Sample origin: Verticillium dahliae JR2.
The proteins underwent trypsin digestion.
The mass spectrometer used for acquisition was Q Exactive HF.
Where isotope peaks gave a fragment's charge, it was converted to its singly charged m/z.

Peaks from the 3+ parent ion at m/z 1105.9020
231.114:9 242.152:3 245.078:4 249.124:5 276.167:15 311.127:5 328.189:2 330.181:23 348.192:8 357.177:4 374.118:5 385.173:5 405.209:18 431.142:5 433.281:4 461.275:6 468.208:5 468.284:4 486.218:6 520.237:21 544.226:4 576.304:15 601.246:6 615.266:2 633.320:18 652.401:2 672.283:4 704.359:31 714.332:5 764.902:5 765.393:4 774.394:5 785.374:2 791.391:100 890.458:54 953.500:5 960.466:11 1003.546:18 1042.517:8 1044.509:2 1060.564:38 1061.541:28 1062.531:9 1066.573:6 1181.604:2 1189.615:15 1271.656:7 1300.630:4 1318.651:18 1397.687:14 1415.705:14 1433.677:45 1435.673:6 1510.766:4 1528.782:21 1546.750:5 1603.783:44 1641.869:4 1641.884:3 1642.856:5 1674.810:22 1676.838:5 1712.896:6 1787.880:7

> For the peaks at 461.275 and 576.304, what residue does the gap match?
Gap 115.029: aspartate (D), residue mass 115.027.

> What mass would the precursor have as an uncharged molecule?
3314.684 Da, found by subtracting 1.00728 from the m/z and multiplying the difference by 3.

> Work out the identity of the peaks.
231.114	b2-H2O
242.152	internal IAG
245.078	internal DE
249.124	b2
276.167	y2
328.189	internal VID
330.181	b3-H2O
348.192	b3
357.177	internal AGID
374.118	internal DEE
385.173	internal PTGE
405.209	y3
431.142	internal DEEG
433.281	a4
461.275	b4
468.284	internal PLSGI
486.218	internal PTGET
520.237	y4
576.304	b5
633.320	y5
704.359	y6
774.394	b7
791.391	y7
890.458	y8
960.466	b9
1003.546	y9
1060.564	y10
1189.615	y11
1271.656	b12
1300.630	y12-H2O
1318.651	y12
1397.687	b14-H2O
1415.705	b14
1433.677	y13
1510.766	b15-H2O
1528.782	b15
1546.750	y14
1603.783	y15
1641.869	b16
1674.810	y16
1712.896	b17
1787.880	y17

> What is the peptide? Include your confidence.
FTVIDPTGETPLSGIIAGIDEEGLVSALDETR 99%

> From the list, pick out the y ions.
y2, y3, y4, y5, y6, y7, y8, y9, y10, y11, y12, y13, y14, y15, y16 and y17.

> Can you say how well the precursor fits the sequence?
Using the theoretical m/z of 1105.8996, one obtains an error of +2.2 ppm.

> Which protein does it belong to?
Ubiquitin-activating enzyme E1 1 (VDGE_00422, A0A444S8R7), residues 186 to 217; it is shared, with other genes numbering 1.